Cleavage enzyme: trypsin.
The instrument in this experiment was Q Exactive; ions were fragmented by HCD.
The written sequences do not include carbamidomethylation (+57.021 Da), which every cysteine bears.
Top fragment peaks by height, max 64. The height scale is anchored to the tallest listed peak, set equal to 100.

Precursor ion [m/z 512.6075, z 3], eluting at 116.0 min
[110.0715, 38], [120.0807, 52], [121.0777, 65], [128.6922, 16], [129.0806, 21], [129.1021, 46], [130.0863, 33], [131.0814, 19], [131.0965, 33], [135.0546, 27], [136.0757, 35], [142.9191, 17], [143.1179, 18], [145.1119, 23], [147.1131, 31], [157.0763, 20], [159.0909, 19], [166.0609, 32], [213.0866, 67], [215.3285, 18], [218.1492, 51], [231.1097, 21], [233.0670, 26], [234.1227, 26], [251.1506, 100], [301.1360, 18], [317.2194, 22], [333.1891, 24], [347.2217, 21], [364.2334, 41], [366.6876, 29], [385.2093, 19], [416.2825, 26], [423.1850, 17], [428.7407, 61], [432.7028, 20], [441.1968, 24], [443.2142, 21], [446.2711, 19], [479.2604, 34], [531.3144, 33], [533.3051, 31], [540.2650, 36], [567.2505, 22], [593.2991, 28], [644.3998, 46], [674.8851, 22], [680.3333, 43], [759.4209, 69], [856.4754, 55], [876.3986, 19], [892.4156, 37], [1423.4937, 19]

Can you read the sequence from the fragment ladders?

The precursor m/z of 512.6075 at charge 3+ translates to a neutral mass of 1534.801 Da.

Starting from water plus a proton (19.018), the y series reads from the C-terminus:
y1 147.1131: +128.0953 = K
y2 218.1492: +71.0361 = A
y3 317.2194: +99.0702 = V
y4 416.2825: +99.0631 = V
y5 531.3144: +115.0319 = D
y6 644.3998: +113.0854 = L/I
y7 759.4209: +115.0211 = D
y8 856.4754: +97.0545 = P
Taking the last y ion from MH+ leaves 679.33 = a gap of unknown composition

b ions read from the N-terminal end; the starting point is a proton (1.007):
b2 251.1506: +250.1433 = a gap (could be H + L/I, in either order)
b3 364.2334: +113.0828 = L/I
b4 479.2604: +115.0270 = D
b5 593.2991: +114.0387 = N
b6 680.3333: +87.0342 = S
b8 892.4156: +212.0823 = a gap (could be D + P, in either order)

Putting the steps together: [gap 250.1433]LDNSPDLDVVAK. This is not a full sequence. Read L as L or I.

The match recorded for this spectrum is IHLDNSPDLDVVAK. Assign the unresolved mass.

IH weighs 250.143, for the gap of 250.1433.
The peptide's calculated mass is 1534.799 Da.

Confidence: secure, 99%
Peaks accounted for: 251.1506 [b2], 759.4209 [y7], 213.0866 [internal PD], 428.7407 [y8^2], 856.4754 [y8], 218.1492 [y2], 644.3998 [y6], 129.1021 [y1-H2O], 680.3333 [b6], 364.2334 [b3], 110.0715 [immonium H], 892.4156 [b8], 540.2650 [internal PDLDV], 479.2604 [b4], 531.3144 [y5], 130.0863 [y1-NH3], 147.1131 [y1], 593.2991 [b5], 416.2825 [y4], 441.1968 [internal PDLD], 317.2194 [y3], 443.2142 [internal DLDV], 385.2093 [internal DVVA]